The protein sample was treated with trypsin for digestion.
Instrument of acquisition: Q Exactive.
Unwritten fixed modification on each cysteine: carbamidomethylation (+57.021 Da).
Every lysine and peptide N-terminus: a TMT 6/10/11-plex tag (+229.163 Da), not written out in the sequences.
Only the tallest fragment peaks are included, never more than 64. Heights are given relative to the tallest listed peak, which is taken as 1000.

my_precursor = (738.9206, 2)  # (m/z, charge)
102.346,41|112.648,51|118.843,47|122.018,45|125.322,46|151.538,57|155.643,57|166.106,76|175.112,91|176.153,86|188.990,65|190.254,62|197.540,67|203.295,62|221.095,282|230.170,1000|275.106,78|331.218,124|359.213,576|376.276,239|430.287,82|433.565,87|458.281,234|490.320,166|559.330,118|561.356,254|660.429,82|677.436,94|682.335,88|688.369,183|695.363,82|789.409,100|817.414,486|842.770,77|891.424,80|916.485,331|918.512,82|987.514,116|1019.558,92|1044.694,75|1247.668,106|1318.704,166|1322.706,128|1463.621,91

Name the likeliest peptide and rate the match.
EVTEEVANK
Certainty: very high, 99%

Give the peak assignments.
m/z 230.170: tag ion
m/z 331.218: a1
m/z 359.213: b1
m/z 376.276: y1
m/z 430.287: a2
m/z 458.281: b2
m/z 490.320: y2
m/z 559.330: b3
m/z 561.356: y3
m/z 660.429: y4
m/z 688.369: b4
m/z 817.414: b5
m/z 916.485: b6
m/z 918.512: y6
m/z 987.514: b7
m/z 1019.558: y7

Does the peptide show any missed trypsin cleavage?
No missed cleavages.

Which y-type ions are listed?
y1, y2, y3, y4, y6 and y7.

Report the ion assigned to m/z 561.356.
m/z 561.356 is assigned as y3, that is, the last 3 residues (ANK), charge 1+.

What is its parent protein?
Mitofusin-1 (MFN1, Q8IWA4), residues 400 to 408.